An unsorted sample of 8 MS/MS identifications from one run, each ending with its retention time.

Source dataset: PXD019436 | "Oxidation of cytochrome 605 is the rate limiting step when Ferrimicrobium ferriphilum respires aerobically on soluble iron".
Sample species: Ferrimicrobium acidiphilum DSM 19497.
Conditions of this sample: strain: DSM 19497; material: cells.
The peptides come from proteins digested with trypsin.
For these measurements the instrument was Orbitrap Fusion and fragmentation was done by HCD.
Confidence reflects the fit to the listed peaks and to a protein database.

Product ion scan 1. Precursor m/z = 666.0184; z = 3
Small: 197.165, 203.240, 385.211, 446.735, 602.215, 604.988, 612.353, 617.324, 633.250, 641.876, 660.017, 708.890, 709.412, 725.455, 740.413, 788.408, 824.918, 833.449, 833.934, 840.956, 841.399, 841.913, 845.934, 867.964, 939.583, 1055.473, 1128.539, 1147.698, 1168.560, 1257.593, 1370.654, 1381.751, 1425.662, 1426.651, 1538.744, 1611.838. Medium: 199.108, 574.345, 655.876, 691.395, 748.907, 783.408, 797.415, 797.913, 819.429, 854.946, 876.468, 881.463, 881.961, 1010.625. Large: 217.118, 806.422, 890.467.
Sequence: KLLEQLTIAHYAN[+0.9840]DPAPT 99%
Annotation: 199.11 y2-H2O, 217.12 y2, 385.21 y4, 574.35 b10(2+), 655.88 b11(2+), 660.02 precursor-H2O(3+), 691.40 b12(2+), 725.46 b6, 748.91 b13(2+), 797.42 b14-H2O(2+), 797.91 b14-NH3(2+), 806.42 b14(2+), 854.95 b15(2+), 881.46 b16-H2O(2+), 881.96 b16-NH3(2+), 890.47 b16(2+), 939.58 b8, 1010.63 b9, 1611.84 b14
Retention time: 32.0 min

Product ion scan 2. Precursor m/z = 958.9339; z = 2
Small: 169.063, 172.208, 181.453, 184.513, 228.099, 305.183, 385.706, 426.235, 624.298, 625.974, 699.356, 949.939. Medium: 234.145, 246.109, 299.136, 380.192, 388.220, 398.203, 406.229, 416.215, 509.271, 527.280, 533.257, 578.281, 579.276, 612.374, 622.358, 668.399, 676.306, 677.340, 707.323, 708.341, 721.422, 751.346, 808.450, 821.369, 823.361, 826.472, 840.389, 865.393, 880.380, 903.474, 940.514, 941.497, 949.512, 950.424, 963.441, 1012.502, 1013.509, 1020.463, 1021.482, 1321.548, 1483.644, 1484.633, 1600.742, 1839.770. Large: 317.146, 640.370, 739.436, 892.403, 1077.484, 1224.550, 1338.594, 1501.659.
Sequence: STGAVYNFGGAANEGDTASK 99%
Annotation: 228.10 b3-H2O, 234.15 y2, 246.11 b3, 299.14 b4-H2O, 305.18 y3, 317.15 b4, 388.22 y4-H2O, 398.20 b5-H2O, 406.23 y4, 416.22 b5, 578.28 y6, 579.28 b6, 707.32 y7, 821.37 y8, 823.36 b8-NH3, 840.39 b8, 880.38 b9-NH3, 892.40 y9, 949.94 precursor-H2O(2+), 950.42 precursor-NH3(2+), 963.44 y10, 1020.46 y11, 1077.48 y12, 1224.55 y13, 1338.59 y14, 1483.64 y15-H2O, 1484.63 y15-NH3, 1501.66 y15, 1600.74 y16
Retention time: 27.0 min

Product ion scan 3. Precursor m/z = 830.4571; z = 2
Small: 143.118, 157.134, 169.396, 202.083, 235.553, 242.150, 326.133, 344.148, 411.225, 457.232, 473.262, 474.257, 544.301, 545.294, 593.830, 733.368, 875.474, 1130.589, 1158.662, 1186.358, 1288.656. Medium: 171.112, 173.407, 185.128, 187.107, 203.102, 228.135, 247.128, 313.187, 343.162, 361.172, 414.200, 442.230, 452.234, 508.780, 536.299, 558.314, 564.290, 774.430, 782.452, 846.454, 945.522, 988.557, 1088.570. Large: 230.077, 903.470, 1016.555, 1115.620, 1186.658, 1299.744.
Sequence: AVAAGGHPIEIVAINDL 99%
Annotation: 143.12 a2, 157.13 internal AI-CO, 171.11 b2, 185.13 internal AI, 202.08 internal ND-CO, 228.14 internal IN, 230.08 internal ND, 242.15 b3, 247.13 y2, 313.19 b4, 343.16 y3-H2O, 344.15 y3-NH3, 361.17 y3, 414.20 internal AIND, 452.23 b10(2+), 457.23 y4-NH3, 474.26 y4, 508.78 b11(2+), 545.29 y5, 558.31 b12(2+), 564.29 b7, 593.83 b13(2+), 774.43 b9, 875.47 a10, 903.47 b10, 988.56 a11, 1016.56 b11, 1115.62 b12, 1158.66 a13, 1186.66 b13, 1299.74 b14
Retention time: 37.4 min

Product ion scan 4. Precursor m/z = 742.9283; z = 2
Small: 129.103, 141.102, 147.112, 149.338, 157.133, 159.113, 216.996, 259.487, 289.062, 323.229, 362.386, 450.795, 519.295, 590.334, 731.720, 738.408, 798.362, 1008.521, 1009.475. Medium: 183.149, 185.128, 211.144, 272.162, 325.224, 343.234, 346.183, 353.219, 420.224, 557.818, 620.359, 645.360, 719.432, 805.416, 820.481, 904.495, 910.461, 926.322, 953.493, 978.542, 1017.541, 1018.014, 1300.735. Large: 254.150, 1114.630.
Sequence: LASVPIVSQAVWSK 99%
Annotation: 129.10 y1-H2O, 147.11 y1, 157.13 a2, 183.15 internal PI-CO, 185.13 b2, 211.14 internal PI, 254.15 b3-H2O, 272.16 b3, 353.22 b4-H2O, 420.22 y3, 519.30 y4, 557.82 y10(2+), 590.33 y5, 805.42 y7, 904.50 y8, 1114.63 y10, 1300.74 y12
Retention time: 38.1 min

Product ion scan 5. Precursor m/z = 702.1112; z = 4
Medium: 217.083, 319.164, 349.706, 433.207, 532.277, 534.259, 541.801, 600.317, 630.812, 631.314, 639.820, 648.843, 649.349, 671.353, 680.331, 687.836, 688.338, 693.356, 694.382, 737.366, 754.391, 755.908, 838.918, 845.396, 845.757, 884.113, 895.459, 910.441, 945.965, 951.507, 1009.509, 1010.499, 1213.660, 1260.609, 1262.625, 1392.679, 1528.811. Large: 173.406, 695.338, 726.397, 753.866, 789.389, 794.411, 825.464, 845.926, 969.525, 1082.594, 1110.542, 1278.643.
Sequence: VTHQLFVSGLMTVNPATNTVYVNN[+0.9840]GK 95%
Annotation: 319.16 y3, 433.21 y4, 532.28 y5, 541.80 b10(2+), 630.81 y12-H2O(2+), 631.31 y12-NH3(2+), 639.82 y12(2+), 648.84 b12-H2O(2+), 649.35 b12-NH3(2+), 687.84 y13-H2O(2+), 688.34 y13-NH3(2+), 695.34 y6, 726.40 b6, 737.37 y14-H2O(2+), 755.91 b14-NH3(2+), 794.41 y7, 825.46 b7, 895.46 y8, 910.44 y17-NH3(2+), 951.51 b9-H2O, 969.53 b9, 1009.51 y9, 1082.59 b10, 1110.54 y10, 1213.66 b11, 1260.61 y12-H2O, 1278.64 y12, 1392.68 y13
Retention time: 37.7 min

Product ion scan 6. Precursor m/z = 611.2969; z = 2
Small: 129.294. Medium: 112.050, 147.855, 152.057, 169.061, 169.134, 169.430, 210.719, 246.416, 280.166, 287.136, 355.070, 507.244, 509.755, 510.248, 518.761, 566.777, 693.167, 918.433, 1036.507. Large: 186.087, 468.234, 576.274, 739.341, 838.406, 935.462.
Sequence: ANTPVYSNNNK 99%
Annotation: 169.06 b2-NH3, 186.09 b2, 287.14 b3, 468.23 y8(2+), 509.76 y9-H2O(2+), 510.25 y9-NH3(2+), 518.76 y9(2+), 566.78 y10-H2O(2+), 576.27 y5, 739.34 y6, 838.41 y7, 918.43 y8-NH3, 935.46 y8, 1036.51 y9
Retention time: 18.0 min

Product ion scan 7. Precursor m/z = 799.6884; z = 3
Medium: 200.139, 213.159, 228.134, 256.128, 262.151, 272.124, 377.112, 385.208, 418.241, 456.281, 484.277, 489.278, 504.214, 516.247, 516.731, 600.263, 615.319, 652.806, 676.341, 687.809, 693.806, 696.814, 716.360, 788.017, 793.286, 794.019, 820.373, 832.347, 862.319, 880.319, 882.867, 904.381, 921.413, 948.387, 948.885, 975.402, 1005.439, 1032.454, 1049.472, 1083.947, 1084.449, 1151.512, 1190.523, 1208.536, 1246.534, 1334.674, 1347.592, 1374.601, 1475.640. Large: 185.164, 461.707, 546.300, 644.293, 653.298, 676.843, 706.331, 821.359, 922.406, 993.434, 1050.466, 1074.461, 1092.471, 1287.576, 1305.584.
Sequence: LVN[+0.9840]GVMTC[+57.0215]ESPGTGATN[+0.9840]C[+57.0215]GAGVSR 95%
Annotation: 185.16 a2, 213.16 b2, 228.13 internal AGV, 256.13 internal PGT, 262.15 y2, 272.12 internal VN[+0.9840]G, 377.11 internal C[+57.0215]ES, 385.21 b4, 418.24 y4, 456.28 a5, 461.71 y9(2+), 484.28 b5, 489.28 y5, 516.73 y11-H2O(2+), 546.30 y6, 615.32 b6, 644.29 y14-H2O(2+), 653.30 y14(2+), 687.81 y15-H2O(2+), 696.81 y15(2+), 706.33 y7, 716.36 b7, 794.02 precursor-NH3(3+), 821.36 y8, 832.35 y17-H2O(2+), 882.87 y18-H2O(2+), 922.41 y9, 948.39 y19-H2O(2+), 948.89 y19-NH3(2+), 993.43 y10, 1005.44 b9, 1032.45 y11-H2O, 1050.47 y11, 1074.46 b10-H2O, 1083.95 y22-H2O(2+), 1084.45 y22-NH3(2+), 1092.47 b10, 1151.51 y12, 1190.52 y13-H2O, 1208.54 y13, 1246.53 b12, 1287.58 y14-H2O, 1305.58 y14, 1347.59 b13, 1374.60 y15-H2O, 1475.64 b15
Retention time: 27.5 min

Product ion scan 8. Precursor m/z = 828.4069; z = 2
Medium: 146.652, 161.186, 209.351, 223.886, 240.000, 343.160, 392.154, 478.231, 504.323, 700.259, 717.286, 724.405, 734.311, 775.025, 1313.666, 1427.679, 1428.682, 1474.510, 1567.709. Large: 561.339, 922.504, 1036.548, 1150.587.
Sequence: VENYNNPTYGPLFK 99%
Annotation: 343.16 b3, 392.15 internal NYN, 504.32 y4, 561.34 y5, 717.29 b6-NH3, 724.41 y6, 734.31 b6, 922.50 y8, 1036.55 y9, 1150.59 y10, 1313.67 y11, 1427.68 y12, 1428.68 y12+i
Retention time: 33.1 min